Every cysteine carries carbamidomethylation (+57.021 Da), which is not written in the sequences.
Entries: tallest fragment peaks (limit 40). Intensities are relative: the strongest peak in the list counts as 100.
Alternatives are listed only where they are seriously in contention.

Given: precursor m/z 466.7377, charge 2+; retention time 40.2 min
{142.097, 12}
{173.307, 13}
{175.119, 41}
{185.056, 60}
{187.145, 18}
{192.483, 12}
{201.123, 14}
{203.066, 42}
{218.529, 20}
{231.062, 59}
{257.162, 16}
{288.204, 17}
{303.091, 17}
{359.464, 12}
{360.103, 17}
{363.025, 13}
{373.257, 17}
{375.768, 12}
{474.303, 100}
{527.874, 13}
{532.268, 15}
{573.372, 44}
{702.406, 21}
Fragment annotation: 175.119 y(1) +R, 373.257 y(3) +VV, 474.303 y(4) +T, 573.372 y(5) +V, 231.062 b(2) +DD, 360.103 b(3) +E, 257.162 y(2)-NH3, 203.066 a(2), 201.123 internal-VT
Peptide call: DDEVTVVR (almost certain, 99%)
Modified residues: none
Molecular formula: C38H65N11O16
Mass error: -0.2 ppm
Matched intensity: 58%
Bonds covered: 5 of 7
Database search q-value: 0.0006
Precursor neutral mass: 931.461 Da

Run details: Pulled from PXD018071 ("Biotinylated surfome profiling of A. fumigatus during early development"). The sample was taken from Aspergillus fumigatus CEA10. The sample: strain: CEA10; extract: SDS buffer extract. The digestion used trypsin. Analysis was carried out on Q Exactive HF.